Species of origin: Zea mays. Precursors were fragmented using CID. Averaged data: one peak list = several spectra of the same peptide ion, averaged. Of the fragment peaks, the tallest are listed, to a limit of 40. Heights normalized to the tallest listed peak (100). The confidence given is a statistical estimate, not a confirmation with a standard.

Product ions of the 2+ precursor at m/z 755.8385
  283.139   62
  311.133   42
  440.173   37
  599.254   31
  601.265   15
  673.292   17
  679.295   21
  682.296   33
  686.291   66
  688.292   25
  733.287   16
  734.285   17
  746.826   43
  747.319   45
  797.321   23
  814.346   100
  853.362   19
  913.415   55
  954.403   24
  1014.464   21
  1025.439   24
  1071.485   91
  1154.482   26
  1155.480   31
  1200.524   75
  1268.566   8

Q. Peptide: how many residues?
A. 13 residues.

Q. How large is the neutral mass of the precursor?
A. First m/z − 1.00728, then × 2: 1509.662 Da.

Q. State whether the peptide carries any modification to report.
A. No modifications to list.

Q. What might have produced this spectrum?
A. FYEGTVQSYDSSK, secure, 99%

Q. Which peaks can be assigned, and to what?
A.
599.254,y5
686.291,y6
814.346,y7
913.415,y8
1014.464,y9
1071.485,y10
1200.524,y11
682.296,y12(2+)
311.133,b2
440.173,b3
797.321,y7-NH3
673.292,y12-H2O(2+)
679.295,b6-H2O
283.139,a2
746.826,precursor-H2O(2+)
747.319,precursor-NH3(2+)

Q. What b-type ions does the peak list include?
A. b2 and b3.

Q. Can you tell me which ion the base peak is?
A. m/z 814.346 = y7; the last 7 residues (QSYDSSK), charge 1+.